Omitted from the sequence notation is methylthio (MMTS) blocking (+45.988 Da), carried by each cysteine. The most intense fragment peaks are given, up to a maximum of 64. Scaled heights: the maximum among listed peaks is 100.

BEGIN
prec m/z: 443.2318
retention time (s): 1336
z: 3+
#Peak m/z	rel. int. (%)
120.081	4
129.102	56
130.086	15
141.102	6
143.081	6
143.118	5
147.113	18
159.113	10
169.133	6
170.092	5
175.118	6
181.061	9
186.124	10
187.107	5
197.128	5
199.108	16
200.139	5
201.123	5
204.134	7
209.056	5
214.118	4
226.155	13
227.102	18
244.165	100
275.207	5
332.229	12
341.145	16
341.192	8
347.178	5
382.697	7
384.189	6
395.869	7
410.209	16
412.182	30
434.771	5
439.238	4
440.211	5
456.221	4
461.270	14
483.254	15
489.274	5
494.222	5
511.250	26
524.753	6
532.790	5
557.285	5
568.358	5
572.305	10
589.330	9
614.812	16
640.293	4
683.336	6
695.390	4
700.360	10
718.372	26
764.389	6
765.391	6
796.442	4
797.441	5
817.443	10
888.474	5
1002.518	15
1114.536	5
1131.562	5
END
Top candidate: VPENAVEQEGKK
Est. probability: 0.99
Calculated monoisotopic mass: 1326.6779 Da | Precursor mass error: -3.3 ppm | Share of listed intensity explained: 52% | Cleavages seen: 11 of 11 | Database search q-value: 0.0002 | Protein: ATP-dependent RNA helicase (AXG93_4875s1170, A0A176WML7) | Location: 98-109 | Species: Marchantia polymorpha | Residues whose order the peaks leave open: none
Fragment annotation: {"129.102": "y1-H2O", "130.086": "y1-NH3", "147.113": "y1", "169.133": "a2", "197.128": "b2", "275.207": "y2", "332.229": "y3", "341.145": "int PEN", "410.209": "y11^3+", "412.182": "int PENA", "440.211": "b4", "461.270": "y4", "483.254": "a5", "494.222": "b5-NH3", "511.250": "b5", "557.285": "y10-H2O^2+", "572.305": "y5-NH3", "589.330": "y5", "614.812": "y11^2+", "640.293": "int PENAVE", "700.360": "y6-H2O", "718.372": "y6", "817.443": "y7", "888.474": "y8", "1002.518": "y9", "1114.536": "y10-NH3", "1131.562": "y10"}

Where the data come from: Organism: Marchantia polymorpha. Proteins were proteolysed with trypsin. The peptide ions were fragmented by HCD; the mass spectrometer was Orbitrap Exploris 480.